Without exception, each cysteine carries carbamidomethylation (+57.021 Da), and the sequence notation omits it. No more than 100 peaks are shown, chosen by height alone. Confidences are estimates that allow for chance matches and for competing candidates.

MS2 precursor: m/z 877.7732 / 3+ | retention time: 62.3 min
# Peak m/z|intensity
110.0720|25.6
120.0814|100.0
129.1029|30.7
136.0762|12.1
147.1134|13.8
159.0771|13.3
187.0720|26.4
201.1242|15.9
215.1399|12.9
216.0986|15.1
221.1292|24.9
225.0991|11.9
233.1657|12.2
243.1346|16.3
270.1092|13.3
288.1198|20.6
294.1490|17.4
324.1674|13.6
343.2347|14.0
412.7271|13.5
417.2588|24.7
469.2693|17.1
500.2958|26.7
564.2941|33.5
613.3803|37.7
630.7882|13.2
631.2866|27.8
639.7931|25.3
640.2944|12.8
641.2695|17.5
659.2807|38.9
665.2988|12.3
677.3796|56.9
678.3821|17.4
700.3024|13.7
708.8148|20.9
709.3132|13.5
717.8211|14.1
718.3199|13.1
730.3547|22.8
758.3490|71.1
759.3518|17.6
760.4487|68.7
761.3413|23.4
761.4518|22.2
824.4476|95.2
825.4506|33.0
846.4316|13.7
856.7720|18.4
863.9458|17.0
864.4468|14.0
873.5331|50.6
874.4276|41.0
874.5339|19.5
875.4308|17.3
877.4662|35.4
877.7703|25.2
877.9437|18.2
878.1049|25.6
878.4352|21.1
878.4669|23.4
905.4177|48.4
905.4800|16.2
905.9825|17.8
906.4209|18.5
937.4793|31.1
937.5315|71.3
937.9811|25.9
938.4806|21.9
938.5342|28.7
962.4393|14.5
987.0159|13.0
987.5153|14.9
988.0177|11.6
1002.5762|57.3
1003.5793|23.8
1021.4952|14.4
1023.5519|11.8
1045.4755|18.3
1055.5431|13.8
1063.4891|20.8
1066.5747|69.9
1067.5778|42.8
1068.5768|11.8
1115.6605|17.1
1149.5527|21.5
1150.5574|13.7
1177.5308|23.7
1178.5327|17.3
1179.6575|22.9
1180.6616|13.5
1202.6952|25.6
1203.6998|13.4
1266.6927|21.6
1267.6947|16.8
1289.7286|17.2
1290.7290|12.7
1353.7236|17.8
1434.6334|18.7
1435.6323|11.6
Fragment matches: y1 (147.1134) | y3 (417.2588) | y4 (564.2941) | y5 (677.3796) | y6 (824.4476) | y6++ (412.7271) | y7 (937.5315) | y7++ (469.2693) | y8 (1066.5747) | y9 (1179.6575) | y10 (1266.6927) | y11 (1353.7236) | y15++ (863.9458) | y16++ (937.4793) | y17++ (987.0159) | y18++ (1055.5431) | b2 (187.0720) | b3 (288.1198) | b6 (659.2807) | b7 (758.3490) | b8 (905.4177) | b9 (962.4393) | b10 (1063.4891) | b11 (1177.5308) | b12++ (639.7931) | y1-H2O (129.1029) | y4-CH4SO (500.2958) | y5-CH4SO (613.3803) | y6-CH4SO (760.4487) | y7-CH4SO (873.5331) | y8-CH4SO (1002.5762) | y9-CH4SO (1115.6605) | y10-CH4SO (1202.6952) | y11-CH4SO (1289.7286) | y16-CH4SO++ (905.4800) | y18-CH4SO++ (1023.5519) | b3-H2O (270.1092) | b6-H2O (641.2695) | b10-H2O (1045.4755) | b12-H2O++ (630.7882) | b14-H2O (1434.6334) | b14-H2O++ (717.8211) | a2 (159.0771) | a6 (631.2866) | a7 (730.3547) | precursor+++ (877.7703) | internal SL (201.1242) | internal LE-CO (215.1399) | internal TN (216.0986) | internal SH (225.0991) | internal LE (243.1346) | internal SHV (324.1674) | Imm-H (110.0720) | Imm-F (120.0814) | b12++ M+1 (640.2944) | y5 M+1 (678.3821) | b14-H2O++ M+1 (718.3199) | b7 M+1 (759.3518) | y6-CH4SO M+1 (761.4518) | y6 M+1 (825.4506) | y15++ M+1 (864.4468) | y7-CH4SO M+1 (874.5339) | precursor+++ M+1 (878.1049) | precursor+++ M+2 (878.4352) | y16-CH4SO++ M+1 (905.9825) | b8 M+1 (906.4209) | y16++ M+1 (937.9811) | y16++ M+2 (938.4806) | y7 M+1 (938.5342) | y17++ M+1 (987.5153) | y17++ M+2 (988.0177) | y8-CH4SO M+1 (1003.5793) | y8 M+1 (1067.5778) | y8 M+2 (1068.5768) | b11 M+1 (1178.5327) | y9 M+1 (1180.6616) | y10-CH4SO M+1 (1203.6998) | y10 M+1 (1267.6947) | y11-CH4SO M+1 (1290.7290) | b14-H2O M+1 (1435.6323)
Peptide matches:
1) GETFSHVFGTNTSSLELFLM[+15.9949]NRK, 0.99
Share of listed intensity explained: 84% | Bonds covered: 19 of 22 | Organism: Homo sapiens | Observed mass: 2630.298 Da

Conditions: The sample was taken from Homo sapiens. Enzyme: trypsin. Note that fragmentation was by HCD.